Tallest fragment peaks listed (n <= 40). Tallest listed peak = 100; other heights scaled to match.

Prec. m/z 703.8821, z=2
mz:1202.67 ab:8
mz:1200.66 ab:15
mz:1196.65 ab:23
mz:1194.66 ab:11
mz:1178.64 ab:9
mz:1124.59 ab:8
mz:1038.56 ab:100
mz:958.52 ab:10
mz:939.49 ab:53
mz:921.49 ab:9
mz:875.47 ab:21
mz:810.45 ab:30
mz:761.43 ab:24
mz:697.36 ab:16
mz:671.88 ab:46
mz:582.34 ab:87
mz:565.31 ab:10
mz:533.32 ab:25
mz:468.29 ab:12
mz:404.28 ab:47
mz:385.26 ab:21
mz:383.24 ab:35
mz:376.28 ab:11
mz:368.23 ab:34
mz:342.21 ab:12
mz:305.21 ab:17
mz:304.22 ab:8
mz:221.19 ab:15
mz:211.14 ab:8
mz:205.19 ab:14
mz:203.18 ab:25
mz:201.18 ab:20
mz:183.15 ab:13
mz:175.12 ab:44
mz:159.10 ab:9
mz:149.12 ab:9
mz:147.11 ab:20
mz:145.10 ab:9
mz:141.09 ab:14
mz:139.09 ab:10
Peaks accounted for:
582.34	y5-CH4SO+
939.49	y8-CH4SO+
404.28	b1+
671.88	precursor-CH4SO++
175.12	y1+
368.23	y3-NH3+
810.45	y7-CH4SO+
533.32	b2+
761.43	b4+
385.26	y3+
875.47	b5+
697.36	y6-CH4SO+
468.29	y4-CH4SO+
376.28	a1+
958.52	b6-CH4SO+
Suggested sequence: [iTRAQ8plex]-VELDNM[Oxidation]PLR - 99%
Formula: C53[13C]7H103N16[15N]O19S | Theoretical neutral mass: 1405.7542 Da | Error: -3.2 ppm | Bond coverage: 6 of 8 | Measured neutral mass: 1405.750 Da

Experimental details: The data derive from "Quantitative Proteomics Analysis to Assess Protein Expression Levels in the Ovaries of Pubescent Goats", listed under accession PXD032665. Organism(s): Capra hircus. Sample details: strain: Anhui white goat; material: ovary; itraq mix: prepubertal and pubertal ovaries. Proteolysis was carried out with trypsin. Instrument of acquisition: Q Exactive HF.